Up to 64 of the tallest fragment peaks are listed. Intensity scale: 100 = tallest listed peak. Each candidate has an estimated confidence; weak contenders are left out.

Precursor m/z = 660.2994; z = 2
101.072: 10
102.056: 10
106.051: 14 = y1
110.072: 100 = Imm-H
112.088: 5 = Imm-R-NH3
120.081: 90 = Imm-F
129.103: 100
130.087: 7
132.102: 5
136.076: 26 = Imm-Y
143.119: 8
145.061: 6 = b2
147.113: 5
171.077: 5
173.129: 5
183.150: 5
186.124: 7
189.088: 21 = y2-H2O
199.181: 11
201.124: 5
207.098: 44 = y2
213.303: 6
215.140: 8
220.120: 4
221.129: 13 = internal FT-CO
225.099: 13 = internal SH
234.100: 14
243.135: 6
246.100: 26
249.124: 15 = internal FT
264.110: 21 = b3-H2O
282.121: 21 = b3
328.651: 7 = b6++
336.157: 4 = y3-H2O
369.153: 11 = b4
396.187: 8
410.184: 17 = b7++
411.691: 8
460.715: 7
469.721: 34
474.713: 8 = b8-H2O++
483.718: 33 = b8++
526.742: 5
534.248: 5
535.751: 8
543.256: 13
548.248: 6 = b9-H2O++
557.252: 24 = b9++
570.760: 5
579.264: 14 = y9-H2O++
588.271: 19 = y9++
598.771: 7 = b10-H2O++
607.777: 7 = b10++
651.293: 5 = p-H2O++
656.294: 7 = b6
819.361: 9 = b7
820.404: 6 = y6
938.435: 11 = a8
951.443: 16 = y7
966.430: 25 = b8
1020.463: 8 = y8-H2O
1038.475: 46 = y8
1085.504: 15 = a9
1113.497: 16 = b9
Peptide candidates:
- GSHSMRYFFTS | near certain
Mass error: +5.9 ppm
Bonds covered: 9 of 10
Source protein: HLA class I histocompatibility antigen, A alpha chain (HLA-A, P04439)
Species: Homo sapiens
Residues the ladder does not order: G1-S2

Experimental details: The sample analysed here came from Homo sapiens. The sample: strain: HAP1; material: cultured cells; extract: HLA class I immunopeptides (W6/32 immunoprecipitation). Take into account that no protease digestion was applied to these peptides. Spectra were recorded on Q Exactive HF using HCD fragmentation.